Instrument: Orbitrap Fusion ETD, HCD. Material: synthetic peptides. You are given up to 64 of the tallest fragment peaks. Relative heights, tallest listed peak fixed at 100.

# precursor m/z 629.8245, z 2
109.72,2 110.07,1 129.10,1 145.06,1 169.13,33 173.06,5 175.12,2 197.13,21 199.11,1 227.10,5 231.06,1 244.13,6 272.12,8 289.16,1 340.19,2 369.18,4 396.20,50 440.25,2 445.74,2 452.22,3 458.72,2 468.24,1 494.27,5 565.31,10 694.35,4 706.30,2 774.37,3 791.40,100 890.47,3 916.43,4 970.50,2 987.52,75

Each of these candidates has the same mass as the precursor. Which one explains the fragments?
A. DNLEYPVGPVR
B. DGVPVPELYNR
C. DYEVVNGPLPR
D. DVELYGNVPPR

Option B, DGVPVPELYNR.

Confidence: 0.99
Ions assigned: [(145.06, "a2+"), (169.13, "int. VP-CO"), (173.06, "b2+"), (175.12, "y1+"), (197.13, "int. VP"), (199.11, "int. PE-CO"), (227.10, "int. PE"), (244.13, "a3+"), (272.12, "b3+"), (289.16, "y2+"), (340.19, "int. PEL"), (369.18, "b4+"), (396.20, "y6++"), (440.25, "a5+"), (445.74, "y7++"), (452.22, "y3+"), (468.24, "b5+"), (494.27, "y8++"), (774.37, "y6-NH3+"), (791.40, "y6+"), (890.47, "y7+"), (987.52, "y8+")]